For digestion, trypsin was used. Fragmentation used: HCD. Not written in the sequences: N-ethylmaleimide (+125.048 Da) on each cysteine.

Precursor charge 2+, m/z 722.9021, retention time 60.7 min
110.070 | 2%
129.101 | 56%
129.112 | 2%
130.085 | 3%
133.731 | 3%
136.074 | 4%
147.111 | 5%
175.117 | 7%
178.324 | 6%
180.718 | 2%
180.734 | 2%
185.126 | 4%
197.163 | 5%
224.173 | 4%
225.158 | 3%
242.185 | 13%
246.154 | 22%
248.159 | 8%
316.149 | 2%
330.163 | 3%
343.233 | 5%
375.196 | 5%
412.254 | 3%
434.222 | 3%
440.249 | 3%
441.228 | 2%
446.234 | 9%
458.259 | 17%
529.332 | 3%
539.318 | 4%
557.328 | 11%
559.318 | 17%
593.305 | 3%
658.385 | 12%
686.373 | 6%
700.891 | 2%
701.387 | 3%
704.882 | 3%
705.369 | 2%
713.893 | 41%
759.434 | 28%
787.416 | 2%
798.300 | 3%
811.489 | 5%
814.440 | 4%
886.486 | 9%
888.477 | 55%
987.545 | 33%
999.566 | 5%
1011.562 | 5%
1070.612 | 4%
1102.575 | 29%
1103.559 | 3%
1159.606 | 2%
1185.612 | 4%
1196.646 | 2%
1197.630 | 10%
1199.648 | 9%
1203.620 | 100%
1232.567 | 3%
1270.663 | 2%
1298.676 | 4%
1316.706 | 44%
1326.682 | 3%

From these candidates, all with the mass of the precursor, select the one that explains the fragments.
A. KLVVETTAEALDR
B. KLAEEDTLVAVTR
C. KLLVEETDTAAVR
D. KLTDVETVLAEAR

The answer is D, KLTDVETVLAEAR. Matched b and y ions by option: 4 for A, 4 for B, 4 for C and 22 for D.

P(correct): 0.99
Labelled peaks:
175.117	y1
246.154	y2
375.196	y3
446.234	y4
559.318	y5
658.385	y6
759.434	y7
888.477	y8
987.545	y9
1102.575	y10
1203.620	y11
1316.706	y12
242.185	b2
343.233	b3
458.259	b4
557.328	b5
686.373	b6
787.416	b7
886.486	b8
999.566	b9
1070.612	b10
1199.648	b11
1185.612	y11-H2O
593.305	y11-H2O^2+
1298.676	y12-H2O
224.173	b2-H2O
225.158	b2-NH3
440.249	b4-H2O
441.228	b4-NH3
539.318	b5-H2O
529.332	a5
713.893	p-H2O^2+
185.126	internal-LA
316.149	internal-TDV
330.163	internal-LTD
129.112	imm. R